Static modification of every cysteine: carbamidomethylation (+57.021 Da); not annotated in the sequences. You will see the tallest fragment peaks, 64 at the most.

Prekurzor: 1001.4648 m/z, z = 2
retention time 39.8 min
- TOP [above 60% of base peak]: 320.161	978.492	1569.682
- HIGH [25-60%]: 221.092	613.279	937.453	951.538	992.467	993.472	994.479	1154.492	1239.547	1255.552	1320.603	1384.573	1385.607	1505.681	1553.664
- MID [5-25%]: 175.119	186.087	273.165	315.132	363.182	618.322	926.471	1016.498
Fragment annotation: 175.119 [y1], 613.279 [y5], 937.453 [y9], 994.479 [y10], 1154.492 [y11], 1255.552 [y12], 1384.573 [y13], 1569.682 [y15], 221.092 [b2], 320.161 [b3], 618.322 [b6], 1320.603 [y13-CH4SO], 1505.681 [y15-CH4SO], 992.467 [precursor-H2O++], 186.087 [int(GQ)], 315.132 [int(GQE)]
Ranking:
  YGVLGQETCGPGGIAYGM[Oxidation]R, 98%
Theoretical neutral mass: 2000.9084 Da
Share of listed intensity explained: 68%
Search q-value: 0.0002
Protein match: Maltose-6'-phosphate glucosidase MalH (malH, B0MHY0)
Position in protein: 128-146
Observed mass: 2000.915 Da
Residues the ladder does not order: Y1-G2, G5-Q6, P11-I14, A15-M18

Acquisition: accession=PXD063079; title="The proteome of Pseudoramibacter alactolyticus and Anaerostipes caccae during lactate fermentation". Species in the dataset: Anaerostipes caccae and Pseudoramibacter alactolyticus. Recorded for this sample: material: cells; time: mid-exponential phase. Digestion of the proteins employed trypsin. The instrument was Q Exactive, and the fragmentation method was HCD.